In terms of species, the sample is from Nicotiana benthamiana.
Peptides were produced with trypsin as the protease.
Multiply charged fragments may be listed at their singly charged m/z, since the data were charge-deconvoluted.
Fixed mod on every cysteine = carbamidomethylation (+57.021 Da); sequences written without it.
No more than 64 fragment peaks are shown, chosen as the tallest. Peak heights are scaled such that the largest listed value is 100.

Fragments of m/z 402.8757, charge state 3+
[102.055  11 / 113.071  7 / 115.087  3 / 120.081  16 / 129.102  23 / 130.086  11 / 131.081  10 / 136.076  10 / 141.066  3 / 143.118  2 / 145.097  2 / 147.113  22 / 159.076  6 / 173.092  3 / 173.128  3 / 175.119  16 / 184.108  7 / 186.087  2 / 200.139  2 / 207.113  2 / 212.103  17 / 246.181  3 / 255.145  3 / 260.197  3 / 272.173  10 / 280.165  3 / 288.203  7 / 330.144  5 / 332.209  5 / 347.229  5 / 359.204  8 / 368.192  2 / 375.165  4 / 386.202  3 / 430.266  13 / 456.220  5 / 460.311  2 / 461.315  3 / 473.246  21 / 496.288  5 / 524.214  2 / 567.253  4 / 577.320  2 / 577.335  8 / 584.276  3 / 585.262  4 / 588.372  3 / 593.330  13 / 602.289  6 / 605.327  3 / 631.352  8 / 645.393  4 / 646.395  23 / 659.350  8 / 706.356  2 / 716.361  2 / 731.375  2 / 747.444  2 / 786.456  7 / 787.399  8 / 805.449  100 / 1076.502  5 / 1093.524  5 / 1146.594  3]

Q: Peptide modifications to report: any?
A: No, there is none to report.

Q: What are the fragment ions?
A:
mz,ion
102.055,E immonium
120.081,F immonium
175.119,y1
255.145,y2-NH3
272.173,y2
359.204,y3
456.220,y4-NH3
473.246,y4
577.335,a5
584.276,y5-H2O
585.262,y5-NH3
602.289,y5
605.327,b5
716.361,b6-H2O
1076.502,y9-NH3
1093.524,y9

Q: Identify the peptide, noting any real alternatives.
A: LKESFENSPR (prob. 0.99)

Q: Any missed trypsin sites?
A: 1, on the C-terminal side of K2.

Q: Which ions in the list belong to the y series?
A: y1, y2, y3, y4, y5 and y9.